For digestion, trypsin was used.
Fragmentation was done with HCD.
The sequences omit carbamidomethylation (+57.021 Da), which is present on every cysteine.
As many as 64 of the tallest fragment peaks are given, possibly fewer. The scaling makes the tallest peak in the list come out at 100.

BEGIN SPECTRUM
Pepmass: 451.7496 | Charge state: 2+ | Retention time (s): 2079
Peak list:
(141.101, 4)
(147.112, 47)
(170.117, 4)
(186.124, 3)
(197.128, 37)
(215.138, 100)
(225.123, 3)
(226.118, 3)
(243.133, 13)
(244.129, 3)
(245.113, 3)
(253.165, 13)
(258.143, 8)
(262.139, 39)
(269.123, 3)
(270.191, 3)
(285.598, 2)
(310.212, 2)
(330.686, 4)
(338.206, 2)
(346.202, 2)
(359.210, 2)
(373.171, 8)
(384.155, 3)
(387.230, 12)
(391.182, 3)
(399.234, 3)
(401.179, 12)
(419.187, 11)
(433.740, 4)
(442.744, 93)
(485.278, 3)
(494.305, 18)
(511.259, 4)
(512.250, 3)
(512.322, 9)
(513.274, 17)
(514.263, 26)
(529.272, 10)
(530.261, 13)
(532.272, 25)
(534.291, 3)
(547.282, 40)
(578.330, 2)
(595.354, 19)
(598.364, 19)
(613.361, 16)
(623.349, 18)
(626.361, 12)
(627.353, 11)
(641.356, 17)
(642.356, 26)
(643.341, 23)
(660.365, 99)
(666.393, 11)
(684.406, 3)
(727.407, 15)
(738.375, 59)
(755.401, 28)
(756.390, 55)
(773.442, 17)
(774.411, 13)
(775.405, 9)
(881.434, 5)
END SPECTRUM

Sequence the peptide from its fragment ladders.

The precursor at m/z 451.7496, charge 2+, has a neutral mass of 901.485 Da.

y series, read from the C-terminus, beginning at water plus a proton (19.018):
y1 147.112: +128.094 = K
y2 262.139: +115.027 = D
y3 391.182: +129.043 = E
y4 547.282: +156.100 = R
y5 660.365: +113.083 = L/I
y6 773.442: +113.077 = L/I
What remains between the final y ion and the whole peptide (MH+)? 129.05 = E

From the N-terminus, the b series, with one proton (1.007) as its origin:
b2 243.133: +242.126 = maybe E + L/I, or K + N; order not shown
b4 512.322: +269.189 = maybe L/I + R; order not shown
b5 641.356: +129.034 = E
b6 756.390: +115.034 = D
MH+ minus water minus the last b ion: 128.09 = K

The match is the peptide EIIREDK. Its calculated mass is 901.487 Da. These steps cannot tell L from I.

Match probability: 0.99
Peak annotations:
147.112 → y1
215.138 → a2
225.123 → b2-H2O
243.133 → b2
244.129 → y2-H2O
245.113 → y2-NH3
262.139 → y2
270.191 → internal-IR
330.686 → y5^2+
338.206 → b3-H2O
373.171 → y3-H2O
387.230 → y6^2+
391.182 → y3
399.234 → internal-IRE
401.179 → internal-RED
442.744 → p-H2O^2+
494.305 → b4-H2O
512.322 → b4
514.263 → internal-IRED
529.272 → y4-H2O
530.261 → y4-NH3
547.282 → y4
613.361 → a5
623.349 → b5-H2O
641.356 → b5
642.356 → y5-H2O
643.341 → y5-NH3
660.365 → y5
738.375 → b6-H2O
756.390 → b6
773.442 → y6